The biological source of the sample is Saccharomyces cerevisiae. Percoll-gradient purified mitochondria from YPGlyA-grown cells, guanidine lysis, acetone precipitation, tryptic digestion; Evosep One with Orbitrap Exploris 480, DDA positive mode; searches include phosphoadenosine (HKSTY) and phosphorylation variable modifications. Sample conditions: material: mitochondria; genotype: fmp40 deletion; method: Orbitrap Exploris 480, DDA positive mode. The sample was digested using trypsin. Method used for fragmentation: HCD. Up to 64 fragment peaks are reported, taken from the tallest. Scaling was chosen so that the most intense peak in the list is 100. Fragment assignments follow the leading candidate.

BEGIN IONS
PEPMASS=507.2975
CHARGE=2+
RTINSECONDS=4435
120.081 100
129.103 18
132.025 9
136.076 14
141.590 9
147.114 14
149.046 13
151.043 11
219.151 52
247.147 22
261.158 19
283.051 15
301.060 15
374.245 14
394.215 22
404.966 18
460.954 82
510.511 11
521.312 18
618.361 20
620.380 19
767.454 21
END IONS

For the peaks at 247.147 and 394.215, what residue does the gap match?
Observed 147.068, residue mass 147.068, matched to phenylalanine (F).

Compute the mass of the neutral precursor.
That works out to 1012.580 Da: (m/z − 1.00728) × 2.

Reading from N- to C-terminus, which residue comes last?
K = lysine.

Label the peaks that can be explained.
[(120.081, "F immonium"), (219.151, "a2"), (247.147, "b2"), (394.215, "b3"), (767.454, "y6"), (261.158, "y2"), (620.380, "y5"), (521.312, "y4"), (129.103, "y1-H2O"), (147.114, "y1"), (374.245, "y3")]

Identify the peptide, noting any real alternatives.
1. VFFVFLNK - 99%

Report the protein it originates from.
Branched-chain-amino-acid aminotransferase, mitochondrial (BAT1, P38891), residues 260 to 267.

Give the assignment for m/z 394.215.
What appears at m/z 394.215 is b3, namely the first 3 residues (VFF), charge 1+.